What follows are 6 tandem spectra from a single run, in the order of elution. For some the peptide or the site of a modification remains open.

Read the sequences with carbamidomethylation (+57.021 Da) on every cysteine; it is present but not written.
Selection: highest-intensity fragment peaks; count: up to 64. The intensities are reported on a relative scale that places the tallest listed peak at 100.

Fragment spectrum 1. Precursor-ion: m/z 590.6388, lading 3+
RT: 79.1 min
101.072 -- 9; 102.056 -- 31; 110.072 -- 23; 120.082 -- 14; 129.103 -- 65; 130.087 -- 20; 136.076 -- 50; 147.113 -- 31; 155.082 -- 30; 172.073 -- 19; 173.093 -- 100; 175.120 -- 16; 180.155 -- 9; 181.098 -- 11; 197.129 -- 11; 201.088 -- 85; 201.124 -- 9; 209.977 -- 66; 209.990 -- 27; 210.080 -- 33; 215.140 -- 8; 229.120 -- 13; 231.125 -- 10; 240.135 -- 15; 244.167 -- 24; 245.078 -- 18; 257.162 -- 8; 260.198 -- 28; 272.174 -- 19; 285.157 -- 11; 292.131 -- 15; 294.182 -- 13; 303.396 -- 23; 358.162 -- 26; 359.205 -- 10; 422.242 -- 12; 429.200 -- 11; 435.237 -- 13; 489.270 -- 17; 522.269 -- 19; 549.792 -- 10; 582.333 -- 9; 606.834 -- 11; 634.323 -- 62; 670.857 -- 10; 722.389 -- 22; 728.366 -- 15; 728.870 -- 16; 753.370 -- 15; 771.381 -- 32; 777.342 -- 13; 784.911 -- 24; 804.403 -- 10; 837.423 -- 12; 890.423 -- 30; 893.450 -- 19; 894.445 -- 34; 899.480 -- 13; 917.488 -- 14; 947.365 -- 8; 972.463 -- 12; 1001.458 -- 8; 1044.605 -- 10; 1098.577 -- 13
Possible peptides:
#1 AELDELAQKHPDQFK picked at isotope +1 [99%]
Molecular formula: C78H121N21O26
Monoisotopic mass: 1767.8792 Da
Matched intensity: 47%
Fragment matches: 101.07 is imm. Q, 102.06 is imm. E, 110.07 is imm. H, 120.08 is imm. F, 129.10 is y1-H2O, 130.09 is y1-NH3, 147.11 is y1, 173.09 is a2, 201.09 is b2, 294.18 is y2, 358.16 is internal ELD, 422.24 is y3, 429.20 is b4, 549.79 is y9(2+), 634.32 is y5, 670.86 is y11(2+), 728.37 is y12(2+), 728.87 is y12(2+) 13C, 753.37 is y6-H2O, 771.38 is y6, 784.91 is y13(2+), 899.48 is y7, 1098.58 is y9

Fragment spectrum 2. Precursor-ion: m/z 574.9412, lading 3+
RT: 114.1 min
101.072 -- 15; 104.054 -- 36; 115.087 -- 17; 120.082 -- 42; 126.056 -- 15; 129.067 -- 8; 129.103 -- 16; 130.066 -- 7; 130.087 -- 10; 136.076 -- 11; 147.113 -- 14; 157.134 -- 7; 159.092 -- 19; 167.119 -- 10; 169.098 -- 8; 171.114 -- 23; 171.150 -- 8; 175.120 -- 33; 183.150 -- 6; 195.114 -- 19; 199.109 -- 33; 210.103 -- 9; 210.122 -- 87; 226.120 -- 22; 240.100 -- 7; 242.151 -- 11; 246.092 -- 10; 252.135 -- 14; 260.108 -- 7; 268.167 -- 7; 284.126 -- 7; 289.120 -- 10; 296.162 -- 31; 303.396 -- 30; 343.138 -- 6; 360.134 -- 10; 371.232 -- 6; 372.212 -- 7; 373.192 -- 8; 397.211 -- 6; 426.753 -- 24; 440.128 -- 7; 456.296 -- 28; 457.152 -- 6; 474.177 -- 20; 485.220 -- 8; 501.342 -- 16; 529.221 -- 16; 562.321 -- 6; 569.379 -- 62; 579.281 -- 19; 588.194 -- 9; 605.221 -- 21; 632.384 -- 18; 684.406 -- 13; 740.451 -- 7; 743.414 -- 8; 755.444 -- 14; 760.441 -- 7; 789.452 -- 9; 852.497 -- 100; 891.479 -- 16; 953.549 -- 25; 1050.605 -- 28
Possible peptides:
#1 MNNNMPQMQMLQLK picked at isotope +2 [98%]
Molecular formula: C70H121N21O21S4
Monoisotopic mass: 1719.7929 Da
Matched intensity: 22%
Species: Drosophila melanogaster
Fragment matches: 101.07 is imm. Q, 104.05 is imm. M, 129.10 is y1-H2O, 130.09 is y1-NH3, 147.11 is y1, 246.09 is b2, 360.13 is b3, 371.23 is y3-NH3, 372.21 is y6-NH3(2+), 457.15 is b4-NH3, 474.18 is b4, 501.34 is y4, 588.19 is b5-NH3, 605.22 is b5, 632.38 is y5, 743.41 is y6-NH3, 760.44 is y6, 891.48 is y7

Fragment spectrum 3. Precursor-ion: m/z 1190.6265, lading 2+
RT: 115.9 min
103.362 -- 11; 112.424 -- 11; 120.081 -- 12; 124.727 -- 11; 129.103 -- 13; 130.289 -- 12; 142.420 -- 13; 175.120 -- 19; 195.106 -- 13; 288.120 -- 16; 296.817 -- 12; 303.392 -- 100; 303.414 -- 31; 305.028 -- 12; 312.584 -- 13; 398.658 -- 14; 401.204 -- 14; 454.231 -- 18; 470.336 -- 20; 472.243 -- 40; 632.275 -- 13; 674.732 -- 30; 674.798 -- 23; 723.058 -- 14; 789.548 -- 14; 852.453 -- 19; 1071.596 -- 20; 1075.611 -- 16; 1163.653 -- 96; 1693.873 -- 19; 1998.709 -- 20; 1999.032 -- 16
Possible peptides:
#1 SAEIAITECQLPITTGDYLKR picked at isotope +1 [90%]
Molecular formula: C103H171N27O35S
Monoisotopic mass: 2378.2152 Da
Matched intensity: 34%
Species: Drosophila melanogaster
Fragment matches: 175.12 is y1, 288.12 is b3, 401.20 is b4, 454.23 is b5-H2O, 472.24 is b5, 852.45 is y7, 1163.65 is y10, 1693.87 is y14

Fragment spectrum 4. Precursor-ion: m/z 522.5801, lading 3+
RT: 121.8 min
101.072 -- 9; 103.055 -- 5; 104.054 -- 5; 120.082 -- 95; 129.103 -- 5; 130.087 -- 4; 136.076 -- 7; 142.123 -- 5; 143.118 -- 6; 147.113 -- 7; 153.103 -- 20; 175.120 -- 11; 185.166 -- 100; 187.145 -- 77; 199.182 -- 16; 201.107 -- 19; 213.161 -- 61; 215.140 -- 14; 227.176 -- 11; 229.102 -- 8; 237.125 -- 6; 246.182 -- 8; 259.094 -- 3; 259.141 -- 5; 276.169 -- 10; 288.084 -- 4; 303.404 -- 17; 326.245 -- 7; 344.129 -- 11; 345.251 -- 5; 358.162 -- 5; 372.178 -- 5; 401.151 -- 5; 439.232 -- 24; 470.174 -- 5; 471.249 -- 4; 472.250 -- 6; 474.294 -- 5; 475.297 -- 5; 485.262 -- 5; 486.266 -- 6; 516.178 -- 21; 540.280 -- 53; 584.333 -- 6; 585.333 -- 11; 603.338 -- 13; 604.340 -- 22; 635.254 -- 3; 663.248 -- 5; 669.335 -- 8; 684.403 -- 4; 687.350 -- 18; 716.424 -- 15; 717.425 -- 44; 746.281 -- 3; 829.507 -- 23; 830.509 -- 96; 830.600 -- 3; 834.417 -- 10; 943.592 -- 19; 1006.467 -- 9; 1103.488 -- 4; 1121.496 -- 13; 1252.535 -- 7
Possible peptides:
#1 TIPMDGDFFTYTR picked at isotope +2 [99%]
Molecular formula: C71H102N16O22S
Monoisotopic mass: 1562.7075 Da
Matched intensity: 40%
Fragment matches: 104.05 is imm. M, 120.08 is imm. F, 136.08 is imm. Y, 175.12 is y1, 187.15 is a2, 215.14 is b2, 259.14 is y2-NH3, 276.17 is y2, 288.08 is internal DGD, 344.13 is internal PMD, 401.15 is internal PMDG, 439.23 is y3, 516.18 is internal PMDGD, 540.28 is y4, 663.25 is internal PMDGDF, 669.34 is y5-H2O, 687.35 is y5, 834.42 is y6, 1006.47 is y8, 1103.49 is y9-H2O, 1121.50 is y9, 1252.54 is y10

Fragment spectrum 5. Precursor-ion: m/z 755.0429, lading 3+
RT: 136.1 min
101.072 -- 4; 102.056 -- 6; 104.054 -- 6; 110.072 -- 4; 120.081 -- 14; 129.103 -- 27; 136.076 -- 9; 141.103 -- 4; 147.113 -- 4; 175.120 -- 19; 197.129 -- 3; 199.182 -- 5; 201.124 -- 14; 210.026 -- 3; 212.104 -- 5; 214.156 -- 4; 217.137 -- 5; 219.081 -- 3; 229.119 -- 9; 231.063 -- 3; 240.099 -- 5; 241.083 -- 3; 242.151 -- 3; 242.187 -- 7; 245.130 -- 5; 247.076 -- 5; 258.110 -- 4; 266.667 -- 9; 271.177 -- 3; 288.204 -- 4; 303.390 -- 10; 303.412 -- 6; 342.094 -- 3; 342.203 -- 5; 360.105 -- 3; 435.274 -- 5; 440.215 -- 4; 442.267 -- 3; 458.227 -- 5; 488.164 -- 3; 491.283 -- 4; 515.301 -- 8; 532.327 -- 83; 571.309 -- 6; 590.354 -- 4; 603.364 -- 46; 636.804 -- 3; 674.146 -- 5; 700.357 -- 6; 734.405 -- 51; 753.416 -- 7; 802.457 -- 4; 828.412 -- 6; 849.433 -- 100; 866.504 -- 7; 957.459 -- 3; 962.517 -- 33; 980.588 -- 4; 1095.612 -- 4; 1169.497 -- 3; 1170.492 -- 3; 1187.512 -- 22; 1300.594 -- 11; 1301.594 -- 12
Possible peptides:
#1 LKEAEEQEDDLLDMAPFLR picked at isotope +1 [98%]
Molecular formula: C98H156N24O35S
Monoisotopic mass: 2261.0886 Da
Matched intensity: 79%
Fragment matches: 101.07 is imm. Q, 102.06 is imm. E, 104.05 is imm. M, 120.08 is imm. F, 175.12 is y1, 201.12 is internal DL-CO, 219.08 is internal DM-CO, 229.12 is internal DL, 231.06 is internal DD, 240.10 is internal EQ-H2O, 242.19 is b2, 245.13 is internal PF, 247.08 is internal DM, 258.11 is internal EQ, 266.67 is y4(2+), 271.18 is y2-NH3, 288.20 is y2, 342.09 is internal EDD-H2O, 342.20 is internal DLL, 360.11 is internal EDD, 435.27 is y3, 442.27 is b4, 458.23 is internal KEAE, 488.16 is internal QEDD, 515.30 is y4-NH3, 532.33 is y4, 571.31 is b5, 603.36 is y5, 700.36 is b6, 734.41 is y6, 828.41 is b7, 849.43 is y7, 957.46 is b8, 962.52 is y8, 1169.50 is b10-H2O, 1170.49 is b10-NH3, 1187.51 is b10, 1300.59 is b11, 1301.59 is b11 13C

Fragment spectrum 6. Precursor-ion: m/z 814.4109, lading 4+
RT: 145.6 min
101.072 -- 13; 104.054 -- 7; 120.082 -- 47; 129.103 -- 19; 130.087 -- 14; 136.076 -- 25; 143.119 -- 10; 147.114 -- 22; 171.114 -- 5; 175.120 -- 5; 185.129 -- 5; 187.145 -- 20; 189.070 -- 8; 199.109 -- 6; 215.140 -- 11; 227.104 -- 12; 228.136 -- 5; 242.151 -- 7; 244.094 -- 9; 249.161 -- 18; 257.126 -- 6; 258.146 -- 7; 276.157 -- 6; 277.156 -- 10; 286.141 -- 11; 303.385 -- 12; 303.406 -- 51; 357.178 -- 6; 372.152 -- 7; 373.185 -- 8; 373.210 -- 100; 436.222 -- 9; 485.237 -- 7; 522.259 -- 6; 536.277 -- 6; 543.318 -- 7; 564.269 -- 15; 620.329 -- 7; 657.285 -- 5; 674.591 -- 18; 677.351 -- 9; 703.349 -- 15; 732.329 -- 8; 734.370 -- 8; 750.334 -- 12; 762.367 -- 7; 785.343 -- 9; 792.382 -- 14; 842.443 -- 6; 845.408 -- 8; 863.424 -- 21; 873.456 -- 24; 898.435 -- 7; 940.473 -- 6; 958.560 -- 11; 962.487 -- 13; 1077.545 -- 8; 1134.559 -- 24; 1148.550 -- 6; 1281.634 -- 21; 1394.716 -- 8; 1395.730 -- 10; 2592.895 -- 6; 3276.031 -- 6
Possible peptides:
#1 IYESAIDAVADVQDGAQILFGGFGICGIPEK picked at isotope +1 [75%]
#2 IYESAIDAVADVQDGAQ(+0.98)ILFGGFGICGIPEK [20%]
Deamidation and a 13C precursor both add about 1 Da.
Fragment matches, taking the likeliest candidate: 101.07 is imm. Q, 120.08 is imm. F, 129.10 is y1-H2O, 130.09 is y1-NH3, 136.08 is imm. Y, 143.12 is internal AV-CO, 147.11 is y1, 171.11 is internal AV, 185.13 is internal AI, 199.11 is internal PE-CO, 227.10 is internal PE, 228.14 is internal VQ, 242.15 is internal QI, 244.09 is internal QD, 249.16 is a2, 257.13 is internal GAQ, 258.15 is y2-H2O, 276.16 is y2, 277.16 is b2, 286.14 is internal DAV, 357.18 is internal DAVA, 372.15 is internal QDGA, 373.21 is y3, 536.28 is a5, 543.32 is y5, 564.27 is b5, 677.35 is b6, 703.35 is y6, 792.38 is b7, 845.41 is b8-H2O, 863.42 is b8, 873.46 is y8, 962.49 is b9, 1077.55 is y10, 1134.56 is y11, 1148.55 is b11, 1281.63 is y12, 1394.72 is y13, 1395.73 is y13 13C

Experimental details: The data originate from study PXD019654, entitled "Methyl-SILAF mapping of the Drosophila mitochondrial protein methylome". Organism(s): Drosophila melanogaster. Protease used: trypsin. The fragments were produced by HCD.